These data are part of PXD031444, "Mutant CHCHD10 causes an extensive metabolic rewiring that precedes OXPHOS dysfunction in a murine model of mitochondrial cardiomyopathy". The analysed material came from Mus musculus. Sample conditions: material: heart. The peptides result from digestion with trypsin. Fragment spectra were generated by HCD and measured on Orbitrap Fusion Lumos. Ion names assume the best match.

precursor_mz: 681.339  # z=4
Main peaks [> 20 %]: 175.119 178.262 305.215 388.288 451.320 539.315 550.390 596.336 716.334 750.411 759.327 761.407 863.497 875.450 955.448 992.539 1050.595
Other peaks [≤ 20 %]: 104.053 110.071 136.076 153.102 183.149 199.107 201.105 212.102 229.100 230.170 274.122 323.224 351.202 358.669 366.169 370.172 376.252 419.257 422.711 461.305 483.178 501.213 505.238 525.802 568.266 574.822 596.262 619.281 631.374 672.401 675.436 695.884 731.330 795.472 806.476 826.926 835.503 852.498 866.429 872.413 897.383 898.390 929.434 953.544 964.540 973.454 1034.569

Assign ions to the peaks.
175.119: y1
505.238: y5
619.281: y6
716.334: y7
358.669: y7²⁺
574.822: y8²⁺
695.884: y10²⁺
761.407: y11²⁺
826.926: y12²⁺
875.450: y13²⁺
274.122: b2
596.262: b5
759.327: b6
872.413: b7
973.454: b8
955.448: b8-H2O
568.266: a5
731.330: a6
483.178: internal C(cam)ANH
675.436: internal ELK(tmtpro)
806.476: internal MELK(tmtpro)
1034.569: internal PMMELK(tmtpro)
104.053: imm. M
110.071: imm. H
136.076: imm. Y
305.215: cleaved tag

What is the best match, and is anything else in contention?
IC(cam)ANHYITPMMELK(tmtpro)PNAGSDR
Probability correct: 99%